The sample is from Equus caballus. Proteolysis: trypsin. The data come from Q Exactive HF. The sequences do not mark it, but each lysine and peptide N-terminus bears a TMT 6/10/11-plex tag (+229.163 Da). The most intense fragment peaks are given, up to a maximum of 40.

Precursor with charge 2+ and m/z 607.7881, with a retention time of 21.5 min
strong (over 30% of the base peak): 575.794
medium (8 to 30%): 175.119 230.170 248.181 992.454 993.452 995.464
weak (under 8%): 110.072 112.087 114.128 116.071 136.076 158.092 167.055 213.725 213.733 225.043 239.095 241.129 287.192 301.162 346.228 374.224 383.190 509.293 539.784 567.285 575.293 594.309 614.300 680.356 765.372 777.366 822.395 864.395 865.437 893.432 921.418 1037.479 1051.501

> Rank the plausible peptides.
1. GSYGNGGAM[Oxidation]R | 0.99

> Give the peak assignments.
112.09 imm. R-NH3, 136.08 imm. Y, 158.09 y1-NH3, 175.12 y1, 230.17 intact tag, 287.19 b1, 346.23 a2, 374.22 b2, 509.29 a3, 575.79 prec-CH4SO++, 594.31 b4, 614.30 y7-CH4SO, 765.37 b6, 777.37 y8-CH4SO, 822.40 b7, 864.40 y9-CH4SO, 865.44 a8, 893.43 b8

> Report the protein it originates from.
ADP-ribosylhydrolase ARH3 (ADPRS, F7AG92), residues 148 to 157.

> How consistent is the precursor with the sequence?
Theory gives m/z 607.7929; the error is then -7.9 ppm.